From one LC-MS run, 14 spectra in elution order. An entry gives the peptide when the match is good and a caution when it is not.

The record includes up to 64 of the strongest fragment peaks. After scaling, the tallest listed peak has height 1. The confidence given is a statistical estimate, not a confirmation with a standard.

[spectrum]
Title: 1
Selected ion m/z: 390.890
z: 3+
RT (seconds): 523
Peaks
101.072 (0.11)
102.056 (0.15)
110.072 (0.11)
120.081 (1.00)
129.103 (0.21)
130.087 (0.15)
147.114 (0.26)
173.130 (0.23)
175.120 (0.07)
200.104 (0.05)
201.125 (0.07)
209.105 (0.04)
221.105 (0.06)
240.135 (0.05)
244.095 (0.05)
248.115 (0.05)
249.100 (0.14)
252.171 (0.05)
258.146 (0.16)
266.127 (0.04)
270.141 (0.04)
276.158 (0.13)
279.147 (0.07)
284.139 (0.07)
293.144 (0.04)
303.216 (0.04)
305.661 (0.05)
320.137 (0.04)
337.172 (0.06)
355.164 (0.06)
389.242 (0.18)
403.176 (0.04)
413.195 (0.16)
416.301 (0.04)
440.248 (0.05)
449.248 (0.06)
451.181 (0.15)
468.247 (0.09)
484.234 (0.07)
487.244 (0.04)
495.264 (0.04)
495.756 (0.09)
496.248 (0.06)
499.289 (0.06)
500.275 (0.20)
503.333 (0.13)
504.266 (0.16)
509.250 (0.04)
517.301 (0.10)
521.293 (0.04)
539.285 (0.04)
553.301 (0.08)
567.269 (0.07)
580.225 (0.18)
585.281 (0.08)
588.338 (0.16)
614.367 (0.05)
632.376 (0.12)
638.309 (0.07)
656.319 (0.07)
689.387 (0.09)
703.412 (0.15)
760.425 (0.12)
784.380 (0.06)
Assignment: KEN(-nh3)IAESLKR [0.75]
Interpreted peaks:
- y(1), 175.120
- y(2), 303.216
- y(3), 416.301
- y(4), 503.333
- y(4) 2+, 252.171
- y(5), 632.376
- y(6), 703.412
- b(2), 258.146
- b(3), 355.164
- b(4), 468.247
- b(5), 539.285
- y(5)-H2O, 614.367
- b(2)-H2O, 240.135
- immonium E, 102.056

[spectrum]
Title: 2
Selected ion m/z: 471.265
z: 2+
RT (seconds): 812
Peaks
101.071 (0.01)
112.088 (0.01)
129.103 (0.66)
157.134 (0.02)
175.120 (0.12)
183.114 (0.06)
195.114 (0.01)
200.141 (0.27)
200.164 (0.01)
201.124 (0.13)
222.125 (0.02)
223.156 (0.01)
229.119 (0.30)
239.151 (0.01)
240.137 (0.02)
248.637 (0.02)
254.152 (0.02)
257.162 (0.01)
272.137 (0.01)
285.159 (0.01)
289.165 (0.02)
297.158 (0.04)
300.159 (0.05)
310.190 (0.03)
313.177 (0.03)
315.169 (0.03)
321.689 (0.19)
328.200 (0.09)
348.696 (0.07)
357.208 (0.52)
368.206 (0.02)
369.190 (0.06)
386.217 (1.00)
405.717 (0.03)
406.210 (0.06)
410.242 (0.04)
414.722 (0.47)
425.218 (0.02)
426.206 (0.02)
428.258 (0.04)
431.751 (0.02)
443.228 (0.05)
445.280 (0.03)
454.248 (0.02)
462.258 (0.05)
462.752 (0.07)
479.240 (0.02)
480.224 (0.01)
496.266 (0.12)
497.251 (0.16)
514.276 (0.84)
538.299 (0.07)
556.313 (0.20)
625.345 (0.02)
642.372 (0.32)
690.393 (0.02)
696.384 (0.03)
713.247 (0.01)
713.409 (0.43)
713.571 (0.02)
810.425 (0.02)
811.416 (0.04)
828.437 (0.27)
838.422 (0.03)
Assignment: LDAKQPNR [0.99]
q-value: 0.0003; Cleavage: one end was not made by the enzyme
Interpreted peaks:
- y(1), 175.120
- y(2), 289.165
- y(3), 386.217
- y(4), 514.276
- y(5), 642.372
- y(5) 2+, 321.689
- y(6), 713.409
- y(6) 2+, 357.208
- y(7), 828.437
- y(7) 2+, 414.722
- b(2), 229.119
- b(3), 300.159
- b(4), 428.258
- b(5), 556.313
- y(2)-NH3, 272.137
- y(3)-H2O, 368.206
- y(3)-NH3, 369.190
- y(4)-H2O, 496.266
- y(4)-NH3, 497.251
- y(5)-NH3, 625.345
- y(5)-NH3 2+, 313.177
- y(6)-NH3, 696.384
- y(6)-NH3 2+, 348.696
- y(7)-H2O, 810.425
- y(7)-NH3, 811.416
- y(7)-H2O 2+, 405.717
- y(7)-NH3 2+, 406.210
- b(4)-H2O, 410.242
- b(5)-H2O, 538.299
- a(2), 201.124
- precursor-H2O 2+, 462.258
- precursor-NH3 2+, 462.752
- internal AK, 200.141
- internal KQ, 257.162
- internal DAK, 315.169
- internal AKQ, 328.200
- internal DAKQ, 443.228
- immonium Q, 101.071
- immonium R-NH3, 112.088

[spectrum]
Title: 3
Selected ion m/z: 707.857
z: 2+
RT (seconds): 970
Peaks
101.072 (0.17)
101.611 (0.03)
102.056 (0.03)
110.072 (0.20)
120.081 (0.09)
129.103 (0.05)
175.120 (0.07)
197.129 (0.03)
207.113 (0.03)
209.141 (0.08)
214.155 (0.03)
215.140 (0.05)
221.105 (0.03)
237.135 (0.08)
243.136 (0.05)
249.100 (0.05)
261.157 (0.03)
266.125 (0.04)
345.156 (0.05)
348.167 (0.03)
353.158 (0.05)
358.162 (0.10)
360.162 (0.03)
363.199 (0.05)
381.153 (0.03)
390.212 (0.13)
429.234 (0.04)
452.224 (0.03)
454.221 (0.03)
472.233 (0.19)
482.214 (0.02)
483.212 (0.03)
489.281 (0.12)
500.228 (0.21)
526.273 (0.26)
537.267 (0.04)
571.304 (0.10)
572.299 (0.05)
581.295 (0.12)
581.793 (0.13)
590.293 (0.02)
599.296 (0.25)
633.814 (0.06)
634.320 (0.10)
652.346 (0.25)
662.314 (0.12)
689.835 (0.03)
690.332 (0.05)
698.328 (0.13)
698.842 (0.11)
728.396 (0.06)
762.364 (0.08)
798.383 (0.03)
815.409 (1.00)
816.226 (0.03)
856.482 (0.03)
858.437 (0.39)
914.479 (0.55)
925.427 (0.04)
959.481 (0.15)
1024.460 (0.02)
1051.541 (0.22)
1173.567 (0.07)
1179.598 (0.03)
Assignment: FSQHVYYVGASR isolated at M+1 [0.99]
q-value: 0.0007
Interpreted peaks:
- y(1), 175.120
- y(4), 390.212
- y(5), 489.281
- y(6), 652.346
- y(7), 815.409
- y(8), 914.479
- y(9), 1051.541
- y(9) 2+, 526.273
- y(10), 1179.598
- y(11) 2+, 633.814
- b(4), 500.228
- b(5), 599.296
- b(6), 762.364
- b(7), 925.427
- y(7)-NH3, 798.383
- y(10)-H2O 2+, 581.295
- y(10)-NH3 2+, 581.793
- b(3)-H2O, 345.156
- b(4)-H2O, 482.214
- a(2), 207.113
- a(4), 472.233
- a(5), 571.304
- precursor-NH3 2+, 698.842
- internal HV-CO, 209.141
- internal HV, 237.135
- internal QH, 266.125
- internal SQH, 353.158
- internal SQHV, 452.224
- immonium Q, 101.072
- immonium H, 110.072
- immonium F, 120.081
- y(11) 2+ M+1, 634.320

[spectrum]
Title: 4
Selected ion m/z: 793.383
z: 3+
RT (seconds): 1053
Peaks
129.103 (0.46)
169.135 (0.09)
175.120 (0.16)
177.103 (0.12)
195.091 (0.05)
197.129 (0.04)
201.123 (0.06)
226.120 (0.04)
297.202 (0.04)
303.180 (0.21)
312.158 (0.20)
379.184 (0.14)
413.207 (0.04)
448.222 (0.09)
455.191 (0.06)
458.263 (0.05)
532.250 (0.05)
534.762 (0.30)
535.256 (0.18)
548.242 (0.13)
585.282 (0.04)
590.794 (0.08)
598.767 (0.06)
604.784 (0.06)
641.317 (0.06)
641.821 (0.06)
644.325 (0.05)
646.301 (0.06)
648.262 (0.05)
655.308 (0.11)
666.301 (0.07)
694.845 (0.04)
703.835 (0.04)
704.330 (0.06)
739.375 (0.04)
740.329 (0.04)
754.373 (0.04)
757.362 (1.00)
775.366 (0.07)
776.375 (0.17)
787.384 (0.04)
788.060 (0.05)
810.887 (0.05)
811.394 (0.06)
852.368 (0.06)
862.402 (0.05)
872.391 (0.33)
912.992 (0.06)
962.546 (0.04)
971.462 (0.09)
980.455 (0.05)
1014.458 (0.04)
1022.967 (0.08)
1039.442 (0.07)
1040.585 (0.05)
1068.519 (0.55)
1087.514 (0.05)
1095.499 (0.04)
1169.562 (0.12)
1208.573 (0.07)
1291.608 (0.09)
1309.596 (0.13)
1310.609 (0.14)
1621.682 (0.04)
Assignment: GFKDSMGEKDITPVDPQNDQR isolated at M+1 [0.99]
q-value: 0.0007
Interpreted peaks:
- y(1), 175.120
- y(2), 303.180
- y(4), 532.250
- y(6), 757.362
- y(6) 2+, 379.184
- y(7), 872.391
- y(8), 971.462
- y(9), 1068.519
- y(9) 2+, 534.762
- y(10), 1169.562
- y(10) 2+, 585.282
- y(11) 2+, 641.821
- y(18) 2+, 1022.967
- b(4), 448.222
- b(5), 535.256
- b(6), 666.301
- b(8), 852.368
- b(9), 980.455
- b(10), 1095.499
- b(10) 2+, 548.242
- b(11), 1208.573
- b(11) 2+, 604.784
- b(12), 1309.596
- b(12) 2+, 655.308
- b(13) 2+, 703.835
- b(15) 2+, 810.887
- y(6)-NH3, 740.329
- y(13)-H2O 2+, 754.373
- y(18)-NH3 2+, 1014.458
- b(12)-H2O, 1291.608
- b(12)-H2O 2+, 646.301
- b(13)-H2O 2+, 694.845
- a(2), 177.103
- precursor-NH3 3+, 787.384
- internal PV-CO, 169.135
- internal PV, 197.129
- internal PQ, 226.120
- internal PVD, 312.158
- internal TPVD, 413.207
- internal DPQN, 455.191
- internal KDIT, 458.263
- b(13) 2+ M+1, 704.330
- b(15) 2+ M+1, 811.394
- b(12) M+1, 1310.609

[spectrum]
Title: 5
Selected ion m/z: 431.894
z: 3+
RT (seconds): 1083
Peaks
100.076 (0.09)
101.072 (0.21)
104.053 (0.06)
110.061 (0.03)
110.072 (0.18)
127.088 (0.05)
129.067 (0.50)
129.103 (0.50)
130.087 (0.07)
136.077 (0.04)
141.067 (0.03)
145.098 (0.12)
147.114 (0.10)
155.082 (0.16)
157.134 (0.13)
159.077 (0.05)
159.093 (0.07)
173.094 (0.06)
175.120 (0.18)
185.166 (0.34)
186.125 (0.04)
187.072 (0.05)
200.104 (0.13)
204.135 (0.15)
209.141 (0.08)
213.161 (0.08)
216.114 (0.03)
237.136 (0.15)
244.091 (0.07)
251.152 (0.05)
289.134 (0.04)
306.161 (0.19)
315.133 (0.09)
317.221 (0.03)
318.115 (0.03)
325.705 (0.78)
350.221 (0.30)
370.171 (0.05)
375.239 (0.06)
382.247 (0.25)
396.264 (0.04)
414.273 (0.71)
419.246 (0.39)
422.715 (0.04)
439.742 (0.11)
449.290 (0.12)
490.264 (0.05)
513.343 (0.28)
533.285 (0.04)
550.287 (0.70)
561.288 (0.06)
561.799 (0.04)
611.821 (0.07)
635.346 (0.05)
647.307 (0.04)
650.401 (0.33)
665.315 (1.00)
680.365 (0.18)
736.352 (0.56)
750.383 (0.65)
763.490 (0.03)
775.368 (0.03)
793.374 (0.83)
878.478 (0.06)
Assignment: ATGWKPYDVTR [0.90]
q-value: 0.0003; Cleavage: one end was not made by the enzyme
Interpreted peaks:
- y(1), 175.120
- y(3), 375.239
- y(4), 490.264
- y(6), 750.383
- y(7), 878.478
- y(7) 2+, 439.742
- y(9) 2+, 561.288
- y(10) 2+, 611.821
- b(2), 173.094
- b(2)-H2O, 155.082
- a(2), 145.098
- immonium Y, 136.077
- immonium W, 159.093

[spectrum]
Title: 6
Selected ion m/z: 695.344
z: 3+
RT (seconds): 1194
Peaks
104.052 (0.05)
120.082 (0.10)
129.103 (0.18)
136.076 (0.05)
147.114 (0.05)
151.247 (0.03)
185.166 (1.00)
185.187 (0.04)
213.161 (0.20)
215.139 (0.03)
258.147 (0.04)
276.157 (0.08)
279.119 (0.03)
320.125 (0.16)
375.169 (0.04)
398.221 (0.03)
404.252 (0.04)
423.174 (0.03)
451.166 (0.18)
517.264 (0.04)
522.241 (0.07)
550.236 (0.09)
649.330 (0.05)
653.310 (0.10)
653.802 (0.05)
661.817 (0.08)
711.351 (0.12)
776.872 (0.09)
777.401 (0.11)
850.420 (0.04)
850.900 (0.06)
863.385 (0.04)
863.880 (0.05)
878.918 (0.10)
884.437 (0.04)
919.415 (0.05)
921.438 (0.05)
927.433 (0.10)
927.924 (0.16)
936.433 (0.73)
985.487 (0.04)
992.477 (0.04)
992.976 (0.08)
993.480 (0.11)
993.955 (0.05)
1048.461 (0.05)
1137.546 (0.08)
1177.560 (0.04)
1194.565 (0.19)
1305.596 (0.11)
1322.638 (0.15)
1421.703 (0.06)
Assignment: VIN(deam)GFMVQGGGMDKNMKEK [0.90]
Interpreted peaks:
- y(1), 147.114
- y(2), 276.157
- y(3), 404.252
- y(10), 1137.546
- y(11), 1194.565
- y(12), 1322.638
- y(12) 2+, 661.817
- y(13), 1421.703
- y(13) 2+, 711.351
- y(14) 2+, 776.872
- y(16) 2+, 878.918
- y(17) 2+, 936.433
- y(18) 2+, 992.976
- b(2), 213.161
- y(1)-H2O, 129.103
- y(2)-H2O, 258.147
- y(12)-NH3, 1305.596
- y(12)-NH3 2+, 653.310
- y(17)-H2O 2+, 927.433
- y(17)-NH3 2+, 927.924
- a(2), 185.166
- internal FM, 279.119
- internal N(deam)GF, 320.125
- internal MDK, 375.169
- internal N(deam)GFM, 451.166
- immonium M, 104.052
- immonium F, 120.082
- y(18) 2+ M+1, 993.480

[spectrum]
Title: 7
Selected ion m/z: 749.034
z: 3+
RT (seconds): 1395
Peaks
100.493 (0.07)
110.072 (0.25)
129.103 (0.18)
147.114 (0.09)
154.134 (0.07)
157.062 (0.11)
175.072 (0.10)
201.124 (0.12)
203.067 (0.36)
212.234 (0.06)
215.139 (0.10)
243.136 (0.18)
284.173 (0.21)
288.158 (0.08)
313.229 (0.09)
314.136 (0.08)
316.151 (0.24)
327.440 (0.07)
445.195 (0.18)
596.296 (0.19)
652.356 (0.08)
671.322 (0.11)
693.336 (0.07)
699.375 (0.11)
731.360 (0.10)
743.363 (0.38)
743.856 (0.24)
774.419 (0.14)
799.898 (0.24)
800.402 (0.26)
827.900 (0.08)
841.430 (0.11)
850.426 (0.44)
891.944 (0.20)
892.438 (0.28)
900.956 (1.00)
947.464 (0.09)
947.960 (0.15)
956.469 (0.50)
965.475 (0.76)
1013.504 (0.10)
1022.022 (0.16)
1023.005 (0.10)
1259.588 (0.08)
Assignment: SDIETTLTIDREAEGW(ox)QHK [0.65]
Interpreted peaks:
- y(1), 147.114
- y(2), 284.173
- y(5), 671.322
- y(12) 2+, 743.363
- y(13) 2+, 799.898
- y(14) 2+, 850.426
- y(15) 2+, 900.956
- y(16) 2+, 965.475
- y(17) 2+, 1022.022
- b(2), 203.067
- b(3), 316.151
- b(4), 445.195
- y(1)-H2O, 129.103
- y(4)-H2O, 596.296
- y(14)-H2O 2+, 841.430
- y(15)-H2O 2+, 891.944
- y(15)-NH3 2+, 892.438
- y(16)-H2O 2+, 956.469
- y(17)-NH3 2+, 1013.504
- a(2), 175.072
- a(3), 288.158
- internal TL, 215.139
- internal IE, 243.136
- immonium H, 110.072
- y(13) 2+ M+1, 800.402

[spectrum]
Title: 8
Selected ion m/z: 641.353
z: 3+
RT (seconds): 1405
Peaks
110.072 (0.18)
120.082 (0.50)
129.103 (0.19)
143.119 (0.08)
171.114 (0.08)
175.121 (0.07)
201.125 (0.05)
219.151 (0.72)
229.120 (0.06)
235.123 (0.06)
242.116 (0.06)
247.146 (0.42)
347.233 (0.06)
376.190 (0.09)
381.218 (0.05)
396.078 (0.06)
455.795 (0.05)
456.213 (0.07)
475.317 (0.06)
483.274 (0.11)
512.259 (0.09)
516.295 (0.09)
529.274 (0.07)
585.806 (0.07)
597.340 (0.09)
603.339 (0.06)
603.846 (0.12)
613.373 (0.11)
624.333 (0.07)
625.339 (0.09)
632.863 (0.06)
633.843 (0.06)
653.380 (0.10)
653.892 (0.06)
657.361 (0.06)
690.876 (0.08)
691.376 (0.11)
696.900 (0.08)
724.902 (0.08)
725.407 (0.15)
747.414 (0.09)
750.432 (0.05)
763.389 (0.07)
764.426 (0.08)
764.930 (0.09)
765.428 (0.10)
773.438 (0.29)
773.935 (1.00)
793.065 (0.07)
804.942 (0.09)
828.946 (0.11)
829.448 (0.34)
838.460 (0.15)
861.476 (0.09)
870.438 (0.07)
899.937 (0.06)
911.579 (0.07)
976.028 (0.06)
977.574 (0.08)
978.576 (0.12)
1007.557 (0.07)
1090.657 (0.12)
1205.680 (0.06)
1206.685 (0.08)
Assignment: FVEPGSVDLSDTAKKLSK isolated at M+1 [0.90]
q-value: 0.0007
Interpreted peaks:
- y(3), 347.233
- y(4), 475.317
- y(9), 977.574
- y(10), 1090.657
- y(11), 1205.680
- y(11) 2+, 603.339
- y(14) 2+, 724.902
- y(15) 2+, 773.438
- b(2), 247.146
- b(3), 376.190
- y(1)-H2O, 129.103
- y(15)-H2O 2+, 764.426
- y(15)-NH3 2+, 764.930
- y(16)-H2O 2+, 828.946
- y(16)-NH3 2+, 829.448
- b(5)-H2O, 512.259
- a(2), 219.151
- internal LS, 201.125
- internal VE, 229.120
- internal PGS, 242.116
- internal PGSVD, 456.213
- immonium F, 120.082
- y(11) 2+ M+1, 603.846
- y(14) 2+ M+1, 725.407
- y(15)-NH3 2+ M+1, 765.428
- y(15) 2+ M+1, 773.935
- y(9) M+1, 978.576
- y(11) M+1, 1206.685

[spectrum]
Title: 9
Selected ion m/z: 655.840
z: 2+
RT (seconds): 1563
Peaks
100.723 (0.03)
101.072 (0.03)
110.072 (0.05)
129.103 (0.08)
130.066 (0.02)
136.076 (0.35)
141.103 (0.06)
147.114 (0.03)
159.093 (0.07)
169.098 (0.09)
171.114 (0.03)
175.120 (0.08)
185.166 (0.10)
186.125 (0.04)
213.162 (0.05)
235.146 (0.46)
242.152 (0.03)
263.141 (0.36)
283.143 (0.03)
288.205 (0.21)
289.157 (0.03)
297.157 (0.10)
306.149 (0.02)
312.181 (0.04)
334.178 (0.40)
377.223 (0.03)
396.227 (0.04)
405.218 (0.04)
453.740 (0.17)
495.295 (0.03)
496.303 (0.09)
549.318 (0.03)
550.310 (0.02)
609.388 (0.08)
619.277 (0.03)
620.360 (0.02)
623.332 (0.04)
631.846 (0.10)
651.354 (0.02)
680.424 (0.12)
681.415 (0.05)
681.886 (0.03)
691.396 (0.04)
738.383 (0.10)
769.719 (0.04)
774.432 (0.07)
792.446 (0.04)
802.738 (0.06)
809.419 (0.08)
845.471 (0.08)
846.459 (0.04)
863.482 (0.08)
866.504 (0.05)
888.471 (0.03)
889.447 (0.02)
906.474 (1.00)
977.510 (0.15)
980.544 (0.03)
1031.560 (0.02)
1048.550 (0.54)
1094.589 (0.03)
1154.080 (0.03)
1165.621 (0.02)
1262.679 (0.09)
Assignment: YVAAPASTFDLR [0.90]
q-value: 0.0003; Cleavage: one end was not made by the enzyme
Interpreted peaks:
- y(1), 175.120
- y(2), 288.205
- y(5), 651.354
- y(6), 738.383
- y(7), 809.419
- y(8), 906.474
- y(8) 2+, 453.740
- y(9), 977.510
- y(10), 1048.550
- b(2), 263.141
- b(3), 334.178
- b(4), 405.218
- y(8)-H2O, 888.471
- y(8)-NH3, 889.447
- a(2), 235.146
- a(4), 377.223
- internal AP-CO, 141.103
- internal AP, 169.098
- internal VA, 171.114
- internal VAA, 242.152
- internal PASTFD, 619.277
- immonium Y, 136.076

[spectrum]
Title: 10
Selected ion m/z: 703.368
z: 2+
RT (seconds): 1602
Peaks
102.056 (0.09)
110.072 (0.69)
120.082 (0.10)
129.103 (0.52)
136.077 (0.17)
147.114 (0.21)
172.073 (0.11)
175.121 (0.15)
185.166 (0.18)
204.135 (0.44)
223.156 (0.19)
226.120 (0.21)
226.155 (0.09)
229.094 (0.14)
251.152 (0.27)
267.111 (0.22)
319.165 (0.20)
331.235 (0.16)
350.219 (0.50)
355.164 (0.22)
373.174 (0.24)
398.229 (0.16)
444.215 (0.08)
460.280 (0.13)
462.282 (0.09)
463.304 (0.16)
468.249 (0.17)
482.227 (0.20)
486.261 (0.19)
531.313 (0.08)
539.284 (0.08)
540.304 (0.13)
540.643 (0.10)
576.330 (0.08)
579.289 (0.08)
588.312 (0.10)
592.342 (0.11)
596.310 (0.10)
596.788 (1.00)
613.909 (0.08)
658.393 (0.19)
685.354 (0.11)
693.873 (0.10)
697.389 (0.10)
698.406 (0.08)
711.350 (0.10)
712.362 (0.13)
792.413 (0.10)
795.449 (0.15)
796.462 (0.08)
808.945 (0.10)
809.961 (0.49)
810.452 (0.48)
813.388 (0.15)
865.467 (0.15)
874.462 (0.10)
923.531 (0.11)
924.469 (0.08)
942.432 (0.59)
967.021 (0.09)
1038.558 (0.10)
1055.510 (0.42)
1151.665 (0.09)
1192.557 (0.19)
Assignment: VIHIESMLYDGK isolated at M+1 [0.99]
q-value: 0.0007
Interpreted peaks:
- y(1), 147.114
- y(2), 204.135
- y(3), 319.165
- y(4), 482.227
- y(7), 813.388
- y(8), 942.432
- y(9), 1055.510
- y(10), 1192.557
- y(10) 2+, 596.788
- b(3), 350.219
- b(4), 463.304
- b(5), 592.342
- y(1)-H2O, 129.103
- y(6)-NH3 2+, 355.164
- b(7)-H2O, 792.413
- a(2), 185.166
- internal IH-CO, 223.156
- internal IH, 251.152
- immonium E, 102.056
- immonium H, 110.072
- immonium Y, 136.077

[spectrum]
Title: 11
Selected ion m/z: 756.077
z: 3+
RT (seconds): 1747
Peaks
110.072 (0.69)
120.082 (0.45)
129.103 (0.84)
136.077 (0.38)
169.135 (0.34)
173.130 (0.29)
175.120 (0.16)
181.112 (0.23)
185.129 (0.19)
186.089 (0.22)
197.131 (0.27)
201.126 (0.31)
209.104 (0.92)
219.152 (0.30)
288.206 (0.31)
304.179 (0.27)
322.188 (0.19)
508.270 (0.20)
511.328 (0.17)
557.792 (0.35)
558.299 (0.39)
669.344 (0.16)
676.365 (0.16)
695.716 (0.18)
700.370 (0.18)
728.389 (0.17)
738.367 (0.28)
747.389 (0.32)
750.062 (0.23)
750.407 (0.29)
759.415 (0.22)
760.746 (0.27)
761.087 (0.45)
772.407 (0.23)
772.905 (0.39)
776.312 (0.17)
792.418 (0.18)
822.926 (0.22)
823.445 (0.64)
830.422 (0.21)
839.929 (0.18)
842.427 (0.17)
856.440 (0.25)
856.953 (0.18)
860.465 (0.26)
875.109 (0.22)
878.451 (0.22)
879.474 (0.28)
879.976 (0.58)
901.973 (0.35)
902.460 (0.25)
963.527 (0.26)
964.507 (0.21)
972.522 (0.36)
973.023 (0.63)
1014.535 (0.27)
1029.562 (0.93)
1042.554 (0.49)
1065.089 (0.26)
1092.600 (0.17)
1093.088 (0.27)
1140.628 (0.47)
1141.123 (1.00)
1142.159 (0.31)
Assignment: HALWLTGSPIGAIGMSSRPTGR isolated at M+1 [0.90]
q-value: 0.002
Interpreted peaks:
- y(1), 175.120
- y(14) 2+, 700.370
- y(16) 2+, 772.407
- y(17) 2+, 822.926
- y(18) 2+, 879.474
- y(19) 2+, 972.522
- b(2), 209.104
- b(3), 322.188
- b(4), 508.270
- y(11)-H2O 2+, 557.792
- b(3)-H2O, 304.179
- b(11)-H2O 2+, 558.299
- a(2), 181.112
- precursor-NH3 3+, 750.062
- immonium H, 110.072
- y(16) 2+ M+1, 772.905
- y(18) 2+ M+1, 879.976
- y(19) 2+ M+1, 973.023

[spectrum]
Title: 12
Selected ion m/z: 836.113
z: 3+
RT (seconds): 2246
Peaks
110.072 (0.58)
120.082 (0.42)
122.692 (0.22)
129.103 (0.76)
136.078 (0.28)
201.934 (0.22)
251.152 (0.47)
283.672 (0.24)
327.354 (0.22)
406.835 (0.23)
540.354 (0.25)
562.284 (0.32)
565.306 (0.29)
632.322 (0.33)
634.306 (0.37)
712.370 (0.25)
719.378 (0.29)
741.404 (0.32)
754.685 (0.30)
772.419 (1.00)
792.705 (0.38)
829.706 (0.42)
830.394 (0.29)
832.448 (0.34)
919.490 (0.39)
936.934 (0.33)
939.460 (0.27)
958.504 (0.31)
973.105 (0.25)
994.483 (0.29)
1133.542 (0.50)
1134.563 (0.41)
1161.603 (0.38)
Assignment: HLTLFEKPYIAAYWPLTDAAGK isolated at M+1 [0.85]
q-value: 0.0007
Interpreted peaks:
- y(6), 562.284
- y(8), 772.419
- y(9), 958.504
- y(12) 2+, 632.322
- b(2), 251.152
- b(6), 741.404
- b(9) 2+, 565.306
- y(1)-H2O, 129.103
- immonium H, 110.072
- immonium F, 120.082
- immonium Y, 136.078

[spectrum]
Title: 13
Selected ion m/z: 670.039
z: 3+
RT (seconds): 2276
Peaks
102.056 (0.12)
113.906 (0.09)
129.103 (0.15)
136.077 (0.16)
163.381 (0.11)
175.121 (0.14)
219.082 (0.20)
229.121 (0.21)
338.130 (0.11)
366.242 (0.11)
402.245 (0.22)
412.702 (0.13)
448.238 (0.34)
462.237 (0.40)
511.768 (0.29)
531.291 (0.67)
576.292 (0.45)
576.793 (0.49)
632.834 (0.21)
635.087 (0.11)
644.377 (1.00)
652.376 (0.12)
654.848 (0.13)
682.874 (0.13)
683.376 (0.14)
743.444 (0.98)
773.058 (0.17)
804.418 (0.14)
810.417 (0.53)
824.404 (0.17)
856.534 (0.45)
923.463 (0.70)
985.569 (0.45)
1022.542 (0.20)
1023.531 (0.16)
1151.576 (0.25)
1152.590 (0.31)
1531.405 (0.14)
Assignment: KHSVAEDGVVEIVLENLR isolated at M+1 [0.99]
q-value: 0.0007
Interpreted peaks:
- y(1), 175.121
- y(3), 402.245
- y(4), 531.291
- y(5), 644.377
- y(6), 743.444
- y(7), 856.534
- y(8), 985.569
- b(8), 824.404
- b(8) 2+, 412.702
- b(9), 923.463
- b(9) 2+, 462.237
- b(10), 1022.542
- b(10) 2+, 511.768
- b(11), 1151.576
- b(11) 2+, 576.292
- b(12) 2+, 632.834
- internal VE, 229.121
- immonium E, 102.056
- b(11) 2+ M+1, 576.793

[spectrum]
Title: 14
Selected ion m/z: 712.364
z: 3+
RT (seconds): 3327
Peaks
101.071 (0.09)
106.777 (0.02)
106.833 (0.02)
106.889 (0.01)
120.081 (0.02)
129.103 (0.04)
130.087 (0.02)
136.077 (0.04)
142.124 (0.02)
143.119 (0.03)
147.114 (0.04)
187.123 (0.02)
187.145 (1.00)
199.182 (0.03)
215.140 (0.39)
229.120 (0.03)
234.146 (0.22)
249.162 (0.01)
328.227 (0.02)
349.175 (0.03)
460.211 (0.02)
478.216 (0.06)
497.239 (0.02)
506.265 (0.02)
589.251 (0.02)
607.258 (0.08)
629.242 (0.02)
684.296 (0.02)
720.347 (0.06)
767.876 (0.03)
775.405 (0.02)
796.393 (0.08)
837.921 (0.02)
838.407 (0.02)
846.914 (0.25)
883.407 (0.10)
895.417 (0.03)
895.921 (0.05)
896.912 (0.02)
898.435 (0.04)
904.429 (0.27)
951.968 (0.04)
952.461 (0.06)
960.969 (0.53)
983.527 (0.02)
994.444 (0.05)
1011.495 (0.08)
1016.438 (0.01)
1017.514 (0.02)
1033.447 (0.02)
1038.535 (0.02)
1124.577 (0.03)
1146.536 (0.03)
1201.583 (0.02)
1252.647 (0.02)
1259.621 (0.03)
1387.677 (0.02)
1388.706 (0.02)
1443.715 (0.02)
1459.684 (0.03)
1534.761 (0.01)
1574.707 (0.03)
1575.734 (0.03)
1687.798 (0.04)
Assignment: unassigned

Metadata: Conditions of this sample: material: cells; genotype: wild type; treatment: electron donor: ethanol; dose: 20 mM; medium: sulfate basal medium with cobalt and vitamin B12; time: mid-exponential phase. The digest was prepared with trypsin. The peptide ions were fragmented by HCD; the mass spectrometer was Orbitrap Exploris 480.